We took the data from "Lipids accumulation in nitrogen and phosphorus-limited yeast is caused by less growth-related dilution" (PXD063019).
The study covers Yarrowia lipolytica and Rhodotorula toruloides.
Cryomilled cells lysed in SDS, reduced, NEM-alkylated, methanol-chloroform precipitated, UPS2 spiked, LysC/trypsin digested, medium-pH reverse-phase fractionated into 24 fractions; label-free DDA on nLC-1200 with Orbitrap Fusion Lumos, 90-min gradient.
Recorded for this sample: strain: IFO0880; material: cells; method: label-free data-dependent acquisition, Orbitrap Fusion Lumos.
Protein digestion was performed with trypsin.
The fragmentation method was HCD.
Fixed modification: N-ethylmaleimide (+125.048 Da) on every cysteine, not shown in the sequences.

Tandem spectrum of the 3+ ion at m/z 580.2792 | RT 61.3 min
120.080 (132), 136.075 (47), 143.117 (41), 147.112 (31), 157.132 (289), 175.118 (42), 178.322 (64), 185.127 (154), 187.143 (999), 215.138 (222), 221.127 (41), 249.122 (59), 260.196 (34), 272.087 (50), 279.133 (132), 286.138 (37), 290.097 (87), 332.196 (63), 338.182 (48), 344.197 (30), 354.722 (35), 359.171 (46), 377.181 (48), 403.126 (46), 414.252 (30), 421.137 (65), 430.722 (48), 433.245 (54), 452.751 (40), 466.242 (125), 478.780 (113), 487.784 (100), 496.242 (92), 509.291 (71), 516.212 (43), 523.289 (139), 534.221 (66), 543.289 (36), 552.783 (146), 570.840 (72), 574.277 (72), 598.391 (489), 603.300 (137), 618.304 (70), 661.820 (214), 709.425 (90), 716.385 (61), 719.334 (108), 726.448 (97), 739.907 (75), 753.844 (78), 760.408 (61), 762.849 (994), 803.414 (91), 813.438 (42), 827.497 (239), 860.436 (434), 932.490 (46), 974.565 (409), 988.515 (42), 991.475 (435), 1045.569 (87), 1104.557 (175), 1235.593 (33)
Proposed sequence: TLSDSMLMGSLHQYR, high, 99%
Molecular formula: C73H119N21O24S2; Calculated mass: 1737.8178 Da; Mass error: -1.2 ppm; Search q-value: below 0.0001; Termini: one end was not made by the enzyme; Residues whose order the peaks leave open: T1-L2
Explained peaks: 136.075 = imm(Y), 175.118 = y1, 187.143 = a2, 215.138 = b2, 272.087 = SDS-H2O internal, 290.097 = SDS internal, 338.182 = y2, 421.137 = SDSM internal, 430.722 = y7++, 466.242 = y3, 496.242 = y8++, 552.783 = y9++, 574.277 = parent-H2O+++, 603.300 = y4, 618.304 = y10++, 661.820 = y11++, 716.385 = y5, 719.334 = y12++, 753.844 = y13-H2O++, 762.849 = y13++, 803.414 = y6, 860.436 = y7, 991.475 = y8, 1104.557 = y9, 1235.593 = y10